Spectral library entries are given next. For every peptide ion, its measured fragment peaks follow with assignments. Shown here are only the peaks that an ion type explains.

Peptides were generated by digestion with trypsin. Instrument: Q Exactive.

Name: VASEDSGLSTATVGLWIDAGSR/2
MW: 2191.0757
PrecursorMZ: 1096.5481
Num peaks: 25
171.113 28 b2
175.119 11 y1
183.113 6 LS-H2O internal
201.123 6 LS internal
258.145 14 b3
319.173 24 y3
332.108 13 SED internal
390.210 77 y4
403.146 10 ASED internal
484.203 9 b5-H2O
502.213 8 b5
505.237 29 y5
571.235 12 b6-H2O
589.247 14 b6
618.321 22 y6
804.399 37 y7
917.482 9 y8
974.505 100 y9
1073.573 40 y10
1174.621 60 y11
1245.658 47 y12
1346.702 35 y13
1433.739 76 y14
1546.823 8 y15
1603.849 13 y16
Est. probability: 0.99

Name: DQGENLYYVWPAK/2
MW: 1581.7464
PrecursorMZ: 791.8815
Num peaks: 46
129.103 18 y1-H2O
130.086 10 y1-NH3
136.076 15 imm. Y
141.102 6 PA-CO internal
147.113 29 y1
159.077 2 GE-CO internal
159.092 12 imm. W
169.097 9 PA internal
187.071 4 GE internal
200.139 6 y2-H2O
201.123 11 y2-NH3
216.098 8 a2
218.150 14 y2
226.083 13 b2-H2O
227.066 20 b2-NH3
228.134 6 NL internal
244.093 37 b2
263.139 15 YV internal
283.104 3 b3-H2O
284.088 9 b3-NH3
297.192 3 y3-H2O
301.114 25 b3
315.130 3 QGE internal
315.203 100 y3
327.134 3 YY internal
355.176 3 WPA internal
391.197 3 NLY internal
412.147 3 b4-H2O
413.130 2 b4-NH3
414.199 3 GENL internal
426.202 4 YYV internal
430.156 3 b4
440.217 2 LYY internal
483.271 7 y4-H2O
484.256 6 y4-NH3
501.283 41 y4
527.173 3 b5-NH3
554.262 2 NLYY internal
600.352 3 y5
640.259 3 b6-NH3
657.284 3 b6
763.413 15 y6
926.480 16 y7
1039.559 6 y8
1153.601 6 y9
1339.665 8 y11
Est. probability: 0.99

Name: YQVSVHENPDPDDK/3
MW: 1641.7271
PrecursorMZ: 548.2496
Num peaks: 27
129.102 10 y1-H2O
130.086 9 y1-NH3
136.076 100 imm. Y
147.113 14 y1
185.092 1 PD-CO internal
187.108 1 VS internal
213.087 5 PD internal
237.134 2 VH internal
244.129 3 y2-H2O
262.140 22 y2
267.109 4 HE internal
275.102 5 b2-NH3
292.129 15 b2
306.156 1 SVH-H2O internal
324.166 1 SVH internal
328.114 6 DPD internal
363.141 1 HEN-H2O internal
377.167 3 y3
381.151 1 HEN internal
423.235 3 VSVH internal
453.210 2 SVHE internal
456.209 4 y4-H2O
474.219 30 y4
686.299 5 y6
800.341 4 y7
929.384 4 y8
1066.440 1 y9
Est. probability: 0.99

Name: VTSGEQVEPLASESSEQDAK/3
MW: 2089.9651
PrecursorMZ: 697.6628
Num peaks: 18
147.113 18 y1
173.129 47 a2
183.113 13 b2-H2O
201.123 48 b2
218.150 51 y2
333.177 16 y3
402.162 17 SGEQ internal
461.236 20 y4
602.279 22 b6
631.299 17 y12++
677.310 28 y6
764.343 100 y7
812.377 15 b8-H2O
830.389 70 b8
893.387 43 y8
980.417 67 y9
1033.441 16 y10-H2O
1051.454 28 y10
Est. probability: 0.99